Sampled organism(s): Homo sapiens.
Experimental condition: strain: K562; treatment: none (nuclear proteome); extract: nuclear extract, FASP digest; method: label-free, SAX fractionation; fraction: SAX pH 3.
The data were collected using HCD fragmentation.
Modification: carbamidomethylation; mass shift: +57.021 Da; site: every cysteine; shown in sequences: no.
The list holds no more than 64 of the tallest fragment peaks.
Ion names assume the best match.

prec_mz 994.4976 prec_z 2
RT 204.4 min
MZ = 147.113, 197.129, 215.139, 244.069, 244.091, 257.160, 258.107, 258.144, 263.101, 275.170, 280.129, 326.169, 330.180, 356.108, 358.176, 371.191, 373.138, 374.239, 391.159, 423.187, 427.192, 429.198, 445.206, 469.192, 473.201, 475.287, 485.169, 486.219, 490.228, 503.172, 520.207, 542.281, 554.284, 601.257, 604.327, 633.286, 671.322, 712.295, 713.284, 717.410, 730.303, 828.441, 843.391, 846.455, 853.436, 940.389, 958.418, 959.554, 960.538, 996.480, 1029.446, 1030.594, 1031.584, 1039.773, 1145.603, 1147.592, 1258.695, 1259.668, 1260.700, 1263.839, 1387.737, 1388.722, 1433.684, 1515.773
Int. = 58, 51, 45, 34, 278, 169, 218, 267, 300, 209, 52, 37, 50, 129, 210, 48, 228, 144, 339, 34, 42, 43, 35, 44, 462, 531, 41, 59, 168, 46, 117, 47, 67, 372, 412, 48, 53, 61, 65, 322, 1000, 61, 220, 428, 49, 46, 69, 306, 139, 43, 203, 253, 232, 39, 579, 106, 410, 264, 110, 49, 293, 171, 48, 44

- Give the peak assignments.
  147.113 = y1 +K | 275.170 = y2 +Q | 374.239 = y3 +V | 475.287 = y4 +T | 604.327 = y5 +E | 717.410 = y6 +I | 846.455 = y7 +E | 959.554 = y8 +L | 1030.594 = y9 +A | 1145.603 = y10 +D | 1258.695 = y11 +L | 1387.737 = y12 +E | 1515.773 = y13 +Q | 358.176 = b3 +[Gln->pyro-Glu]-QVF | 473.201 = b4 +D | 601.257 = b5 +Q | 730.303 = b6 +E | 843.391 = b7 +L | 958.418 = b8 +D | 1029.446 = b9 +A | 257.160 = y2-H2O | 258.144 = y2-NH3 | 828.441 = y7-H2O | 712.295 = b6-H2O | 713.284 = b6-NH3 | 940.389 = b8-H2O | 330.180 = a3 | 445.206 = a4 | 244.091 = int DQ | 258.107 = int QE | 263.101 = int FD | 371.191 = int QEL | 391.159 = int FDQ | 429.198 = int ELDA | 486.219 = int DQEL | 490.228 = int VFDQ

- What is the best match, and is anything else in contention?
  [Gln->pyro-Glu]-QVFDQELDALEIETVQK
Match probability: 0.99
Next best: none found

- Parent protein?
  Pre-mRNA-processing-splicing factor 8 (PRPF8, Q6P2Q9), residues 1595 to 1611.